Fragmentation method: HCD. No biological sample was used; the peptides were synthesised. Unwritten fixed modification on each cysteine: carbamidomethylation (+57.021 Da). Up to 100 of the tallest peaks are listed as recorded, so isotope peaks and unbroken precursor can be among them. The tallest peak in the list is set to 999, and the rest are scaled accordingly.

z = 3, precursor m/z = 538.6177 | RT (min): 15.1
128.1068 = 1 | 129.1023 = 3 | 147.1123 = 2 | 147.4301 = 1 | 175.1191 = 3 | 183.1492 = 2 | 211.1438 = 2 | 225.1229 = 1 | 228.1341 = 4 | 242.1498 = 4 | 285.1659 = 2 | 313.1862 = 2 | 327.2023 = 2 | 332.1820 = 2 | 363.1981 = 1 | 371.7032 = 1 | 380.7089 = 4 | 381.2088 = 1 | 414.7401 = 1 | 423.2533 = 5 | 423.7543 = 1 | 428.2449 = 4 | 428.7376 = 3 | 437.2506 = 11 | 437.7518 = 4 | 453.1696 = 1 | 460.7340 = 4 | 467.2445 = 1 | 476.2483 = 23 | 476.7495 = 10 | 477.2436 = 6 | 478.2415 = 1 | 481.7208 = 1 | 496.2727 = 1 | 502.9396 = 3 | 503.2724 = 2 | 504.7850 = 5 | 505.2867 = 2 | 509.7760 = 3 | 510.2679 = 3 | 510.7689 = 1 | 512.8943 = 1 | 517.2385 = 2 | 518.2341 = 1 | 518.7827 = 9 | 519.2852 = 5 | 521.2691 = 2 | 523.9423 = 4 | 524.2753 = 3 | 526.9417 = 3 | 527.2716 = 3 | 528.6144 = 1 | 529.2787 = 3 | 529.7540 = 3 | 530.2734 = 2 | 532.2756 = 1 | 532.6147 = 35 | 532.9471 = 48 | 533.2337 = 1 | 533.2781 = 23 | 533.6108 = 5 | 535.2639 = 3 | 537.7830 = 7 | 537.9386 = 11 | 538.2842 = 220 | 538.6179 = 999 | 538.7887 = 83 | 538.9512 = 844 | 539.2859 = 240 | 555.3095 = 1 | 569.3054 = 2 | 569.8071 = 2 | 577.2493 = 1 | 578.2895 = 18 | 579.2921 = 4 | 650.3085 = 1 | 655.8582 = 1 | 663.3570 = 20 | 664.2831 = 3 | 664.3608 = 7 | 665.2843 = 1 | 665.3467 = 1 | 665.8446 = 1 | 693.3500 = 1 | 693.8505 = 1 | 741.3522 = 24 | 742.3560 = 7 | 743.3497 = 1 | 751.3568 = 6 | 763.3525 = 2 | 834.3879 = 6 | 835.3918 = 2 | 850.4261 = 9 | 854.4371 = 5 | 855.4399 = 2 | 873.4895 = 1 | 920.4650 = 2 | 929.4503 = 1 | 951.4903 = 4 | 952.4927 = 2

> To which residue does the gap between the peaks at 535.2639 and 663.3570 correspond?
The gap equals 128.0931 and corresponds to lysine (K), which has a residue mass of 128.0950.

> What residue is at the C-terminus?
R, arginine.

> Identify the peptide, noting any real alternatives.
QRYSKPLYTNTSR (firm, 99%)

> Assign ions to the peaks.
- y1, 175.1191
- int(PL-CO), 183.1492
- int(PL), 211.1438
- b2, 285.1659
- int(SKP), 313.1862
- b5 2+, 332.1820
- y3, 363.1981
- b6-H2O 2+, 371.7032
- b6 2+, 380.7089
- b6 2+ 13C, 381.2088
- b7-H2O 2+, 428.2449
- b7-NH3 2+, 428.7376
- b7 2+, 437.2506
- b7 2+ 13C, 437.7518
- y8-H2O 2+, 467.2445
- y8 2+, 476.2483
- y8 2+ 13C, 476.7495
- y4, 477.2436
- b8-H2O 2+, 509.7760
- b8-NH3 2+, 510.2679
- b8-NH3 2+ 13C, 510.7689
- b4-NH3, 518.2341
- b8 2+, 518.7827
- b8 2+ 13C, 519.2852
- parent-H2O 3+, 532.6147
- parent-NH3 3+, 532.9471
- parent-NH3 3+ 13C, 533.2781
- parent-NH3 3+ 13C2, 533.6108
- b4, 535.2639
- parent 3+, 538.6179
- parent 3+ 13C, 538.9512
- parent 3+ 13C2, 539.2859
- b9 2+, 569.3054
- b9 2+ 13C, 569.8071
- y5, 578.2895
- y5 13C, 579.2921
- b5, 663.3570
- b5 13C, 664.3608
- y11 2+, 665.3467
- y11 2+ 13C, 665.8446
- y6, 741.3522
- y6 13C, 742.3560
- y7, 854.4371
- y7 13C, 855.4399
- b7, 873.4895
- y8, 951.4903
- y8 13C, 952.4927